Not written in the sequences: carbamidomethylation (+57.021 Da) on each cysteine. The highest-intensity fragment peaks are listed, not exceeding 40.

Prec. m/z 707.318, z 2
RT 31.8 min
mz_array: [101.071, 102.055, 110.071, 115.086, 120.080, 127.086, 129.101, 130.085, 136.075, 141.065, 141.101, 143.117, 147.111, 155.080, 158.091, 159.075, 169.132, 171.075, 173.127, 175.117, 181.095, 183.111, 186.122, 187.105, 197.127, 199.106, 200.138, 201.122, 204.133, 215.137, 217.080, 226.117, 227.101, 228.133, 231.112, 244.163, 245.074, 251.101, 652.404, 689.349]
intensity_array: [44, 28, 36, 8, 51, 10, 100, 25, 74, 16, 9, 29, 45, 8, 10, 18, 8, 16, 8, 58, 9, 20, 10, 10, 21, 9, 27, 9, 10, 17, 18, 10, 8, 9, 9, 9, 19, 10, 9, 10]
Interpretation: QVDEYNFANEGK
How sure: 0.90
Molecular formula: C61H88N16O23 | Calculated mass: 1412.6208 Da | Cleavages seen: 3 of 11 | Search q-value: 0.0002
Ion assignments: 101.071: a_1, 102.055: imm(E), 120.080: imm(F), 129.101: y_1-H2O, 130.085: y_1-NH3, 136.075: imm(Y), 147.111: y_1, 186.122: y_2-H2O, 187.105: y_2-NH3, 200.138: a_2, 204.133: y_2, 228.133: b_2

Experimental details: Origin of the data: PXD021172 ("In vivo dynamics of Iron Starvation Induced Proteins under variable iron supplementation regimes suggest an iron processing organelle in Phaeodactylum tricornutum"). This sample is of Phaeodactylum tricornutum origin. Recorded for this sample: material: cells. The proteins had been digested by trypsin. The data come from Q Exactive Plus.